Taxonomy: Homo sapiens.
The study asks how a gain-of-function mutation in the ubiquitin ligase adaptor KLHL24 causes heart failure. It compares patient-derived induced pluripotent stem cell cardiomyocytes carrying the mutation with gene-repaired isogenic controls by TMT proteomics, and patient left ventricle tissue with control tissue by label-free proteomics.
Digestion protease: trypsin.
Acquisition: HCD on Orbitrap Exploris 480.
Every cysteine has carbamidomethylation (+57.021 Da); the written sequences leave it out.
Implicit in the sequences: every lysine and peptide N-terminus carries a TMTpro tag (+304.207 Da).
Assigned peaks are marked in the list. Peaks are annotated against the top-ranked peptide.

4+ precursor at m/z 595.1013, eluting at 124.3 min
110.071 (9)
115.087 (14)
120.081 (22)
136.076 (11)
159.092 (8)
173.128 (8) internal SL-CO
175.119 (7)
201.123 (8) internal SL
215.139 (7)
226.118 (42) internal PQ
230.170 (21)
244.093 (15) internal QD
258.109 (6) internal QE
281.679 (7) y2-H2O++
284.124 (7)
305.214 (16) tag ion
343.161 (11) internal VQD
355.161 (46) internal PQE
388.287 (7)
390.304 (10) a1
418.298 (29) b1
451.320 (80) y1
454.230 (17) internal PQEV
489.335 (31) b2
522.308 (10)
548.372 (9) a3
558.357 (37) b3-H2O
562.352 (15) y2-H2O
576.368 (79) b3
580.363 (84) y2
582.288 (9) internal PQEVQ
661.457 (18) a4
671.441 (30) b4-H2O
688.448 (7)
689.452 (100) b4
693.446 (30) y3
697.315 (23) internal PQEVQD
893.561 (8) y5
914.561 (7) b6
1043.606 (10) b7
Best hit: IASLPQEVQDVSLLEK
Confidence in the match: confident
Modified residues: only the fixed ones; Chemical formula: C94[13C]14H183N21[15N]4O33; Calculated mass: 2376.3761 Da; Error: -0.0 ppm; Matched intensity: 86%; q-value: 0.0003; Protein match: Regulation of nuclear pre-mRNA domain-containing protein 1B (RPRD1B, Q9NQG5); Location: 201-216